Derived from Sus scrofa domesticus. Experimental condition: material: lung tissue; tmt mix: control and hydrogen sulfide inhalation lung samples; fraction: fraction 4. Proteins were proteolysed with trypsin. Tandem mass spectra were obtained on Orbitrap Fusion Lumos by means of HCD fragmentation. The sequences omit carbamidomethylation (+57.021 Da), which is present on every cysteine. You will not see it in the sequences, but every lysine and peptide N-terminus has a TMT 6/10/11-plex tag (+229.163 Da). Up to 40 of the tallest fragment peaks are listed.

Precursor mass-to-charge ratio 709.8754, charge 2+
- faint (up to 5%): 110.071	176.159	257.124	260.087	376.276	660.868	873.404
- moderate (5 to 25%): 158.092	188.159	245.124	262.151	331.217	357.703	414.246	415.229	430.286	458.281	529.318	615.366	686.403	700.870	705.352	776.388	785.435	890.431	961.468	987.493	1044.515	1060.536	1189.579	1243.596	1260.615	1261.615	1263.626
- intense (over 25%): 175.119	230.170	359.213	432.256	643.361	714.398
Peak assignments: y1-17 158.092 | y1 175.119 | tag ion 230.170 | y2-17 245.124 | int(ANA) 257.124 | int(SDG) 260.087 | y2 262.151 | a1 331.217 | b1 359.213 | y4-18 414.246 | y4-17 415.229 | a2 430.286 | y4 432.256 | b2 458.281 | b3 529.318 | a4 615.366 | b4 643.361 | a5 686.403 | precursor-18^2+ 700.870 | y7 705.352 | b5 714.398 | y8 776.388 | b6 785.435 | y9-17 873.404 | y9 890.431 | y10 961.468 | b8 987.493 | b9 1044.515 | y11 1060.536
Peptide call: EVANAASDGLSR
P(correct): 99%
PTMs: only the fixed ones
Error: -0.1 ppm
Cleavages seen: 10 of 11
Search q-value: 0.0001
Source protein: Pleckstrin homology domain containing O2 (PLEKHO2, A0A8D0WER9)